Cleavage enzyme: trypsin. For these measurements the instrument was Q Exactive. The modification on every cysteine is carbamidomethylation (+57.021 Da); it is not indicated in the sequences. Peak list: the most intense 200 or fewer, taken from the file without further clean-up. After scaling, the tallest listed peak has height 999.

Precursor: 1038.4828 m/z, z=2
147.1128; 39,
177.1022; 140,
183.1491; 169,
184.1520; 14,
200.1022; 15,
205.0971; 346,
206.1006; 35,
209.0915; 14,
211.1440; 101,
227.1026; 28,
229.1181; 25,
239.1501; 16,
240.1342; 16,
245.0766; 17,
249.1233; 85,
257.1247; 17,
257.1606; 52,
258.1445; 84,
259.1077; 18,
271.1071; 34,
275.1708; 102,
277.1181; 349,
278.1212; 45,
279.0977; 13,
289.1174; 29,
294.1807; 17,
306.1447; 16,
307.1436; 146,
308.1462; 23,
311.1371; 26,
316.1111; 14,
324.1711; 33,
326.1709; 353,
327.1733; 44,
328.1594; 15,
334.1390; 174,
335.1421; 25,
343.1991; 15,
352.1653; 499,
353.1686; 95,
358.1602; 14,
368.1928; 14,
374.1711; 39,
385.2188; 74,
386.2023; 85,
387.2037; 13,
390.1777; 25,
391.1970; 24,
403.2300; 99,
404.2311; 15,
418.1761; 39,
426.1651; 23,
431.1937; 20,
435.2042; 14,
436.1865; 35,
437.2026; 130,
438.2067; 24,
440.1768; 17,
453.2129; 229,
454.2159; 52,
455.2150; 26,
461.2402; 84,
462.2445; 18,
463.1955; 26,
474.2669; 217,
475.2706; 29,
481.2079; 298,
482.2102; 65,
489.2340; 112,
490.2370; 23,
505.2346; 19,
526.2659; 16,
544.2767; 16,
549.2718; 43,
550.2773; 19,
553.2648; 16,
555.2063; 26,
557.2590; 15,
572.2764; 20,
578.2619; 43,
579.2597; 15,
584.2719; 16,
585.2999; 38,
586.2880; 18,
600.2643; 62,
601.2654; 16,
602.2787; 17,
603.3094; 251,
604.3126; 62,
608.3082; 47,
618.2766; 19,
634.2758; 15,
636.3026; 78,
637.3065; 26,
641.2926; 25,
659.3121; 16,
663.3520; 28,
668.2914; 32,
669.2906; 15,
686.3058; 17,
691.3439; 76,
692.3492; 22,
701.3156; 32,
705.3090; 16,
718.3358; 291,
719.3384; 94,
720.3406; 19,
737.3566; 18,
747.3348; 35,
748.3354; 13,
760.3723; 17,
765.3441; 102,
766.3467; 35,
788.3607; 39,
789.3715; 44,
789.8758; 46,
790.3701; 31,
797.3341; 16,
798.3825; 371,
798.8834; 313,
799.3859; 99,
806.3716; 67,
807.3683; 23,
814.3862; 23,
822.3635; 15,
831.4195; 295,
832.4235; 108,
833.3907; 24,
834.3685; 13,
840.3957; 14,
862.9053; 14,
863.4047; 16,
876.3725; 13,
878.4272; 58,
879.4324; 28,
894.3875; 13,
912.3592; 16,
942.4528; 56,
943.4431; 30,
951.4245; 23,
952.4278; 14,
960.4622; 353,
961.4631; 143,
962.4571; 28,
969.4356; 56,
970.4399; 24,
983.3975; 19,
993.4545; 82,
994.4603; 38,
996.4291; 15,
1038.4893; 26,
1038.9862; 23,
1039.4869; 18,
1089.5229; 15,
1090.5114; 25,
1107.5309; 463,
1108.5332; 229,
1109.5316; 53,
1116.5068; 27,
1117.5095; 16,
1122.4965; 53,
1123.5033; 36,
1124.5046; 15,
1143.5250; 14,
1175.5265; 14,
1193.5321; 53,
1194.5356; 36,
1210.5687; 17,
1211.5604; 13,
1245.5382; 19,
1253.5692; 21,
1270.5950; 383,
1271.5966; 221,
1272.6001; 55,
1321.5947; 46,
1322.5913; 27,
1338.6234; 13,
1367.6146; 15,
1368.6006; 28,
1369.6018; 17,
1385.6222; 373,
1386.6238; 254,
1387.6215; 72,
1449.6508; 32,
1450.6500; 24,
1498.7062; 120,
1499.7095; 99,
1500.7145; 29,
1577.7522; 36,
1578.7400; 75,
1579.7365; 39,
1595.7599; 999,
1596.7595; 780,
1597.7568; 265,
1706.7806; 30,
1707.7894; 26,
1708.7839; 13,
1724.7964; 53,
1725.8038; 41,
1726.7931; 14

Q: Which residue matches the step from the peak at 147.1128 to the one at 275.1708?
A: For a gap of 128.0580, the match is glutamine (Q), with residue mass 128.0586.

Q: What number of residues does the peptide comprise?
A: 17 amino acid residues.

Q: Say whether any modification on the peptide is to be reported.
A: No modifications to list.

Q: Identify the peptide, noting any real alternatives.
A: FGFEPLDYFELDEAQQK 0.99

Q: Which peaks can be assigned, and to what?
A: 147.1128 = y1; 177.1022 = a2; 183.1491 = internal PL-CO; 184.1520 = internal PL-CO+i; 200.1022 = internal AQ; 205.0971 = b2; 206.1006 = b2+i; 209.0915 = internal EP-H2O; 211.1440 = internal PL; 227.1026 = internal EP; 229.1181 = internal LD; 245.0766 = internal DE; 249.1233 = internal FE-CO; 257.1247 = internal QQ; 257.1606 = y2-H2O; 258.1445 = y2-NH3; 259.1077 = internal FE-H2O; 275.1708 = y2; 277.1181 = internal FE; 278.1212 = internal FE+i; 279.0977 = internal DY; 311.1371 = internal YF; 316.1111 = internal DEA; 324.1711 = a3; 326.1709 = internal PLD; 327.1733 = internal PLD+i; 328.1594 = internal AQQ; 334.1390 = internal GFE; 335.1421 = internal GFE+i; 352.1653 = b3; 353.1686 = b3+i; 358.1602 = internal ELD; 374.1711 = internal FEP; 385.2188 = y3-H2O; 386.2023 = y3-NH3; 387.2037 = y3-NH3+i; 403.2300 = y3; 404.2311 = y3+i; 426.1651 = internal DYF; 431.1937 = internal GFEP; 453.2129 = a4; 454.2159 = a4+i; 455.2150 = internal EPLD; 463.1955 = b4-H2O; 474.2669 = y4; 475.2706 = y4+i; 481.2079 = b4; 482.2102 = b4+i; 489.2340 = internal PLDY; 490.2370 = internal PLDY+i; 553.2648 = internal YFEL; 555.2063 = internal DYFE; 578.2619 = b5; 579.2597 = b5+i; 585.2999 = y5-H2O; 586.2880 = y5-NH3; 603.3094 = y5; 604.3126 = y5+i; 636.3026 = internal PLDYF; 637.3065 = internal PLDYF+i; 663.3520 = a6; 691.3439 = b6; 692.3492 = b6+i; 701.3156 = y6-NH3; 718.3358 = y6; 719.3384 = y6+i; 720.3406 = y6+2i; 765.3441 = internal PLDYFE; 766.3467 = internal PLDYFE+i; 788.3607 = b7-H2O; 789.3715 = y13-H2O^2; 789.8758 = y13-H2O^2+i; 798.3825 = y13^2; 798.8834 = y13^2+i; 799.3859 = y13^2+2i; 806.3716 = b7; 807.3683 = b7+i; 814.3862 = y7-NH3; 831.4195 = y7; 832.4235 = y7+i; 862.9053 = y14^2; 863.4047 = y14^2+i; 942.4528 = y8-H2O; 943.4431 = y8-NH3; 951.4245 = b8-H2O; 952.4278 = b8-H2O+i; 960.4622 = y8; 961.4631 = y8+i; 969.4356 = b8; 970.4399 = b8+i; 1038.4893 = p^2; 1038.9862 = p^2+i; 1039.4869 = p^2+2i; 1089.5229 = y9-H2O; 1090.5114 = y9-NH3; 1107.5309 = y9; 1108.5332 = y9+i; 1109.5316 = y9+2i; 1116.5068 = b9; 1117.5095 = b9+i; 1245.5382 = b10; 1253.5692 = y10-NH3; 1270.5950 = y10; 1271.5966 = y10+i; 1272.6001 = y10+2i; 1367.6146 = y11-H2O; 1368.6006 = y11-NH3; 1369.6018 = y11-NH3+i; 1385.6222 = y11; 1386.6238 = y11+i; 1387.6215 = y11+2i; 1498.7062 = y12; 1499.7095 = y12+i; 1500.7145 = y12+2i; 1577.7522 = y13-H2O; 1578.7400 = y13-NH3; 1579.7365 = y13-NH3+i; 1595.7599 = y13; 1596.7595 = y13+i; 1597.7568 = y13+2i; 1706.7806 = y14-H2O; 1707.7894 = y14-H2O+i; 1708.7839 = y14-H2O+2i; 1724.7964 = y14; 1725.8038 = y14+i; 1726.7931 = y14+2i

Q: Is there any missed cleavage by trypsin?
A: Count: 0.

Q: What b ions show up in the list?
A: b2, b3, b4, b5, b6, b7, b8, b9 and b10.

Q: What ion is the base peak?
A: Peak at m/z 1595.7599, assigned y13: the last 13 residues (PLDYFELDEAQQK), charge 1+.

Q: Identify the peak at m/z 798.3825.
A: At m/z 798.3825: y13^2, corresponding to the last 13 residues (PLDYFELDEAQQK), charge 2+.